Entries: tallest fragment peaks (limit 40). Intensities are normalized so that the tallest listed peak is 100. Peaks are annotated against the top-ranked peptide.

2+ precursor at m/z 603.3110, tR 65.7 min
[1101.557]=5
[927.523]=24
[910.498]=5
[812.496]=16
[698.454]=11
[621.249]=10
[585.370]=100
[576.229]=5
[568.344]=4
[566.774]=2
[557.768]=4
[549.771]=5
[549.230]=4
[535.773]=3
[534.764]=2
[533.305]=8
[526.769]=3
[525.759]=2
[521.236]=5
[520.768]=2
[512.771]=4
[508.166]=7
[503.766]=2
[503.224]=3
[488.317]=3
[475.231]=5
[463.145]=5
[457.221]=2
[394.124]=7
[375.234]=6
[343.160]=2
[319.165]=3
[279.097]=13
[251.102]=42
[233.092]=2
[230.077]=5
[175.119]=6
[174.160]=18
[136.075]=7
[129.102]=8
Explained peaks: 175.119 -> y1 | 375.234 -> y3 | 488.317 -> y4 | 585.370 -> y5 | 698.454 -> y6 | 812.496 -> y7 | 927.523 -> y8 | 279.097 -> b2 | 394.124 -> b3 | 508.166 -> b4 | 621.249 -> b5 | 568.344 -> y5-NH3 | 910.498 -> y8-NH3 | 251.102 -> a2 | 230.077 -> internal DN | 343.160 -> internal DNL | 136.075 -> immonium Y
Peptide: DYDNLPISLR
Posterior probability: 0.99
PTMs: none
Calculated monoisotopic mass: 1204.6088 Da
Intensity explained: 73%
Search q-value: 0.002
Protein: Secreted aspartic protease 5 (SAP5, P43094)
Protein positions: 213-222
Organism: Candida albicans
Measured neutral mass: 1204.607 Da
Cleavage: one end was not made by the enzyme

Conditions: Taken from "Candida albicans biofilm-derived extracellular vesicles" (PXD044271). The analysed material came from Candida albicans. Conditions of this sample: strain: SC5314; material: biofilm-derived extracellular vesicles; medium: RPMI 1640 with HEPES; time: 48 h biofilm growth. The peptides result from digestion with trypsin. Acquisition was done on Q Exactive HF.